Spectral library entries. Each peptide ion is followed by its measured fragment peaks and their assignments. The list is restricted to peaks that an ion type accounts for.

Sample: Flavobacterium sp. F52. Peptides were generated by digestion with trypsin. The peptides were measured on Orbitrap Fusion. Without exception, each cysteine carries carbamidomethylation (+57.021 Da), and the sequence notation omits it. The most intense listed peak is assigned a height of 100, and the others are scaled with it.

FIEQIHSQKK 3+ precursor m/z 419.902
233.166; 13.1 "a2",
314.181; 3.3 "y5++",
353.155; 3.8 "internal HSQ",
370.722; 4.3 "y6++",
371.192; 5.8 "internal IEQ",
403.263; 6.4 "y3",
425.747; 6.9 "y7-H2O++",
426.241; 3.1 "y7-NH3++",
434.751; 5.9 "y7++",
466.238; 3.8 "internal QIHS",
484.277; 4.5 "internal IEQI",
490.267; 54.8 "y8-H2O++",
490.295; 26.0 "y4",
499.273; 100.0 "y8++",
508.250; 3.2 "internal EQIH",
555.814; 65.0 "y9++",
609.342; 4.4 "y5-H2O",
627.354; 50.3 "y5",
722.430; 3.3 "y6-H2O",
740.439; 31.4 "y6",
851.465; 7.2 "y7-NH3",
868.499; 9.5 "y7",
997.539; 5.8 "y8"
Posterior probability: 99%

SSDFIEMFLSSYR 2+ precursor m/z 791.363
263.102; 4.7 "internal DF",
272.089; 17.1 "b3-H2O",
290.097; 22.4 "b3",
350.135; 8.5 "internal SDF",
409.171; 40.3 "a4",
425.214; 31.0 "y3",
437.165; 64.2 "b4",
512.246; 32.3 "y4",
522.252; 16.5 "a5",
532.238; 15.2 "b5-H2O",
550.249; 37.1 "b5",
573.280; 4.5 "y9++",
625.328; 63.7 "y5",
651.295; 17.6 "a6",
661.280; 5.6 "b6-H2O",
679.288; 21.6 "b6",
772.394; 91.5 "y6",
810.338; 13.9 "b7",
903.437; 60.3 "y7",
1014.462; 6.8 "y8-H2O",
1032.478; 100.0 "y8",
1145.561; 13.8 "y9"
Posterior probability: 99%

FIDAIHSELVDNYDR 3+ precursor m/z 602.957
233.167; 11.7 "a2",
261.164; 1.8 "b2",
290.150; 1.7 "y2",
376.185; 2.2 "b3",
382.670; 1.7 "y6-NH3++",
409.221; 1.9 "internal AIHS",
437.213; 11.0 "internal DAIH",
447.719; 3.0 "y7++",
453.212; 2.8 "y3",
457.226; 4.3 "b8++",
513.765; 1.6 "b9++",
567.250; 14.8 "y4",
596.951; 1.8 "precursor-H2O+++",
615.276; 3.9 "y10-H2O++",
615.775; 4.1 "y10-NH3++",
624.284; 23.8 "y10++",
668.823; 2.5 "b12-H2O++",
669.328; 4.6 "b12-NH3++",
672.323; 1.6 "y11-NH3++",
680.825; 6.1 "y11++",
682.278; 27.9 "y5",
716.341; 10.0 "y12++",
716.848; 10.7 "y12++ isotope",
764.853; 7.1 "y13-H2O++",
773.856; 89.9 "y13++",
774.360; 100.0 "y13++ isotope",
781.341; 6.8 "y6",
830.400; 30.5 "y14++",
894.427; 2.6 "y7",
895.431; 2.8 "b8-H2O",
913.439; 3.7 "b8",
1023.475; 3.8 "y8",
1026.526; 5.2 "b9",
1110.505; 4.1 "y9",
1247.554; 3.1 "y10"
Posterior probability: 99%

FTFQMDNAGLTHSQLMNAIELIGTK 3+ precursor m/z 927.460
231.111; 10.6 "b2-H2O",
305.180; 5.6 "y3",
378.180; 14.0 "b3-H2O",
396.192; 12.0 "b3",
407.174; 6.4 "internal FQM",
524.247; 9.6 "b4",
637.277; 6.9 "b5-H2O",
655.297; 9.9 "b5",
660.386; 9.7 "y6",
770.305; 6.8 "b6",
773.468; 6.4 "y7",
777.914; 13.0 "y14++",
789.855; 7.6 "b14++",
795.739; 6.5 "y22+++",
828.449; 13.2 "y15++",
837.884; 5.6 "b15-NH3++",
844.753; 49.0 "y23+++",
845.086; 100.0 "y23+++ isotope",
878.433; 16.3 "y24+++",
884.997; 9.9 "y16++",
903.407; 6.0 "b16-NH3++",
911.914; 16.2 "b16++",
913.504; 6.1 "y17++",
921.461; 21.4 "precursor-H2O+++",
949.016; 5.4 "y18++",
958.551; 9.4 "y9",
1004.446; 5.5 "b18++",
1004.954; 7.4 "b18++ isotope",
1006.038; 11.2 "y19++",
1063.546; 35.5 "y20++",
1064.041; 65.6 "y20++ isotope",
1089.602; 8.3 "y10",
1129.068; 23.0 "y21++",
1193.106; 12.1 "y22++"
Posterior probability: 99%